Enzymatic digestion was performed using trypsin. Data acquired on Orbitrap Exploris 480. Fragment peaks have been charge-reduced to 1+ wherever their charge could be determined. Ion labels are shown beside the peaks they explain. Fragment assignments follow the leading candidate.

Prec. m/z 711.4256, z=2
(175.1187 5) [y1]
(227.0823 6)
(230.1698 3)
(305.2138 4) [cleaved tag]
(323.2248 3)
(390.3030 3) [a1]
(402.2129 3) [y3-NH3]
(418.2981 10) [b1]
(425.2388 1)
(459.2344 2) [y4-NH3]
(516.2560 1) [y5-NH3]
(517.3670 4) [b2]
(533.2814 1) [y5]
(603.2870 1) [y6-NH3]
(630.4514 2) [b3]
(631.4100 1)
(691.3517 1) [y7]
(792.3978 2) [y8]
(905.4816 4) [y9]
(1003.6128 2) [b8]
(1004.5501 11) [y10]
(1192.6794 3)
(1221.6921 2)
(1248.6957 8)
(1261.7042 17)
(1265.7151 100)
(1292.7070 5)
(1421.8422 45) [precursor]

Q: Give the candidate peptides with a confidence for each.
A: [+304.2071]-IVLTASGGPFR
Reliability: 99%

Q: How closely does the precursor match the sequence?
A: A theoretical m/z of 711.4254 puts the error at +0.3 ppm.

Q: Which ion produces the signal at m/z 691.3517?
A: The m/z 691.3517 peak is y7, meaning the last 7 residues (ASGGPFR), charge 1+.

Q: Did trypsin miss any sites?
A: The peptide contains none.

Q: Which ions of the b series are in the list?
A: b1, b2, b3 and b8.